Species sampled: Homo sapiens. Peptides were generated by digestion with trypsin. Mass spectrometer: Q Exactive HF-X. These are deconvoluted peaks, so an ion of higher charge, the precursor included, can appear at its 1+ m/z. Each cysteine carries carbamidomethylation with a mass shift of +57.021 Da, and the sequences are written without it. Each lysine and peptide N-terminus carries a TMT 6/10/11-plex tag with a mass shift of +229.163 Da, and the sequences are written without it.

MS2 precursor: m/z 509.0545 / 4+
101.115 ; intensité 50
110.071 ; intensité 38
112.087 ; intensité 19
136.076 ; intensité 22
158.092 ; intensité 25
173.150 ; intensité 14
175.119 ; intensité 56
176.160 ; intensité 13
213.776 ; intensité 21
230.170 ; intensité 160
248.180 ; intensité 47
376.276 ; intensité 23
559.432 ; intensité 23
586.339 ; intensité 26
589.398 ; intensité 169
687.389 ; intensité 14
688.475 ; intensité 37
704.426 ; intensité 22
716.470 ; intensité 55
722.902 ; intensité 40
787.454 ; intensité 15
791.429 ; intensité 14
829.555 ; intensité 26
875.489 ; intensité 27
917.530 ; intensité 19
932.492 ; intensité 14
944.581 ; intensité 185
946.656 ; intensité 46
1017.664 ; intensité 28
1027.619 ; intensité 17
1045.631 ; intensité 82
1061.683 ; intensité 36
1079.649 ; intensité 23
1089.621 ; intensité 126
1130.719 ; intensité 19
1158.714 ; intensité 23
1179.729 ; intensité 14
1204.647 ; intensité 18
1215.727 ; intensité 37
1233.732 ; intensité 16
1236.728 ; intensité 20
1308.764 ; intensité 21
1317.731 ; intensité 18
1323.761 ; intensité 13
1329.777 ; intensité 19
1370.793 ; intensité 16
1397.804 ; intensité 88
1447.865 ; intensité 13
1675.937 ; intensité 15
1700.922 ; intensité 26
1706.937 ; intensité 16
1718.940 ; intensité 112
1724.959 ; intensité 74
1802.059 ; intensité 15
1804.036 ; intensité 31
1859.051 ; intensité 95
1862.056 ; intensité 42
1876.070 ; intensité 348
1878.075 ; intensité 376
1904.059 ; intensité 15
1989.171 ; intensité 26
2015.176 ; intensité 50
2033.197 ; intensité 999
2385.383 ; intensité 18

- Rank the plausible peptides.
  #1 KQ[Deamidated]LDTLGNDKGR (confidence 99%)

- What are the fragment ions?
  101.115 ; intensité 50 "n/a"
110.071 ; intensité 38 "n/a"
112.087 ; intensité 19 "immonium R-NH3"
136.076 ; intensité 22 "n/a"
158.092 ; intensité 25 "y1-NH3"
173.150 ; intensité 14 "n/a"
175.119 ; intensité 56 "y1"
176.160 ; intensité 13 "n/a"
213.776 ; intensité 21 "n/a"
230.170 ; intensité 160 "tag ion"
248.180 ; intensité 47 "n/a"
376.276 ; intensité 23 "n/a"
559.432 ; intensité 23 "a1"
586.339 ; intensité 26 "n/a"
589.398 ; intensité 169 "y3"
687.389 ; intensité 14 "n/a"
688.475 ; intensité 37 "a2"
704.426 ; intensité 22 "y4"
716.470 ; intensité 55 "b2"
722.902 ; intensité 40 "b9++"
787.454 ; intensité 15 "n/a"
791.429 ; intensité 14 "n/a"
829.555 ; intensité 26 "b3"
875.489 ; intensité 27 "y6"
917.530 ; intensité 19 "n/a"
932.492 ; intensité 14 "n/a"
944.581 ; intensité 185 "b4"
946.656 ; intensité 46 "n/a"
1017.664 ; intensité 28 "n/a"
1027.619 ; intensité 17 "b5-H2O"
1045.631 ; intensité 82 "b5"
1061.683 ; intensité 36 "n/a"
1079.649 ; intensité 23 "n/a"
1089.621 ; intensité 126 "y8"
1130.719 ; intensité 19 "a6"
1158.714 ; intensité 23 "b6"
1179.729 ; intensité 14 "n/a"
1204.647 ; intensité 18 "y9"
1215.727 ; intensité 37 "b7"
1233.732 ; intensité 16 "n/a"
1236.728 ; intensité 20 "n/a"
1308.764 ; intensité 21 "n/a"
1317.731 ; intensité 18 "y10"
1323.761 ; intensité 13 "n/a"
1329.777 ; intensité 19 "b8"
1370.793 ; intensité 16 "n/a"
1397.804 ; intensité 88 "n/a"
1447.865 ; intensité 13 "n/a"
1675.937 ; intensité 15 "n/a"
1700.922 ; intensité 26 "n/a"
1706.937 ; intensité 16 "n/a"
1718.940 ; intensité 112 "n/a"
1724.959 ; intensité 74 "n/a"
1802.059 ; intensité 15 "b10"
1804.036 ; intensité 31 "n/a"
1859.051 ; intensité 95 "n/a"
1862.056 ; intensité 42 "n/a"
1876.070 ; intensité 348 "n/a"
1878.075 ; intensité 376 "n/a"
1904.059 ; intensité 15 "n/a"
1989.171 ; intensité 26 "n/a"
2015.176 ; intensité 50 "n/a"
2033.197 ; intensité 999 "precursor"
2385.383 ; intensité 18 "n/a"

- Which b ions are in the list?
  b2, b3, b4, b5, b6, b7, b8, b9 and b10.

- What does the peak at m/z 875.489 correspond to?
  The ion y6 gives the peak at m/z 875.489; it corresponds to the last 6 residues (GNDKGR), charge 1+.

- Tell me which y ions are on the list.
  y1, y3, y4, y6, y8, y9 and y10.

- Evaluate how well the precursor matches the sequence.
  The calculated m/z comes out at 509.0544, for an error of +0.2 ppm.